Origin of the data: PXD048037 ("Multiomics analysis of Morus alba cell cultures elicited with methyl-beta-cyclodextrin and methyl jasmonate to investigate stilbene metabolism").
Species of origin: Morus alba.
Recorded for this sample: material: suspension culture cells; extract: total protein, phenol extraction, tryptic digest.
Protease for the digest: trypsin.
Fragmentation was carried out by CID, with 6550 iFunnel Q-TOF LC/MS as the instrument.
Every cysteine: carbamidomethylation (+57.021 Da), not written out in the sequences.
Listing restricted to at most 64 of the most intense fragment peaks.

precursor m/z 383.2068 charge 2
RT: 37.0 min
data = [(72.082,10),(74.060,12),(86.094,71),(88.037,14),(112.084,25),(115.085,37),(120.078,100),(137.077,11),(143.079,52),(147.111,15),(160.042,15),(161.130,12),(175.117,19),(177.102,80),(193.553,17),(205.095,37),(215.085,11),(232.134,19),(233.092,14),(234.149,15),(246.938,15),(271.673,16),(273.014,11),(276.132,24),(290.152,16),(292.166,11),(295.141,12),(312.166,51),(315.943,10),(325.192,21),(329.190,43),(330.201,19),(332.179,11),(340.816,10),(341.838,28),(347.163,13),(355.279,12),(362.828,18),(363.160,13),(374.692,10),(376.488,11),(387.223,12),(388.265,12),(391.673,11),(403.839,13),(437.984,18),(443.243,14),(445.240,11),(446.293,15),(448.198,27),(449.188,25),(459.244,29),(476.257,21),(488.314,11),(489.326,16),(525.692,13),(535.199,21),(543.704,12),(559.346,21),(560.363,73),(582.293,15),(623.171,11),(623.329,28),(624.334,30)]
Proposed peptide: AAFFPGR
Estimated confidence: 75%
Close rivals: none found
Measured neutral mass: 764.399 Da
Fragment assignments: a2 (115.09), imm(F) (120.08), b2 (143.08), y1 (175.12), y2 (232.13), b3 (290.15), y5++ (312.17), y3 (329.19), p-NH3++ (374.69), y4 (476.26), y5 (623.33)